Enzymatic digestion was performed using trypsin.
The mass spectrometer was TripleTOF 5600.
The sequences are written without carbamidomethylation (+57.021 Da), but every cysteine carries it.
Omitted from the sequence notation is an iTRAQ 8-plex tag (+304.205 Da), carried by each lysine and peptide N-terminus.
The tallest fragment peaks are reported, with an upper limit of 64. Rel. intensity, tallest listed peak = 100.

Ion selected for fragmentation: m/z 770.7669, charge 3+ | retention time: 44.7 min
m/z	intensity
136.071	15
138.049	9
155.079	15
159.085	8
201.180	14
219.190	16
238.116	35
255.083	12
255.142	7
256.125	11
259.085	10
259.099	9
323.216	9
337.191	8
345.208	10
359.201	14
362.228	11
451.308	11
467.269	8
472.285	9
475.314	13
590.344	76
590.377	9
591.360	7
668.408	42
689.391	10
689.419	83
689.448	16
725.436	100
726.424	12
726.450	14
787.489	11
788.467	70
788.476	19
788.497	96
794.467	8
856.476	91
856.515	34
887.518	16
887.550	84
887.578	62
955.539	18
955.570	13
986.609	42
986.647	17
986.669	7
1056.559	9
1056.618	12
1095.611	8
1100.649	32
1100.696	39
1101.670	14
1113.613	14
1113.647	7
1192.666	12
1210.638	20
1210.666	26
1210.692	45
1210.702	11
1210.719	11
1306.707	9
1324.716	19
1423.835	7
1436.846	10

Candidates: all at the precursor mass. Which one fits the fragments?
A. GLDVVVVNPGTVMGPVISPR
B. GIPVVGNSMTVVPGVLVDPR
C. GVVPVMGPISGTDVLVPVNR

Best fit: A
Count the b and y ions that match: 17 for A, 2 for B and 2 for C.

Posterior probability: 0.99
Matched peaks: 359.201 y3, 472.285 y4, 668.408 y6, 725.436 y7, 856.476 y8, 955.539 y9, 1113.613 y11, 1210.666 y12, 1324.716 y13, 362.228 b1, 475.314 b2, 590.344 b3, 689.419 b4, 788.476 b5, 887.550 b6, 986.609 b7, 1100.649 b8, 255.142 y2-NH3, 1095.611 y11-H2O, 1192.666 y12-H2O, 1306.707 y13-H2O, 1436.846 b12-H2O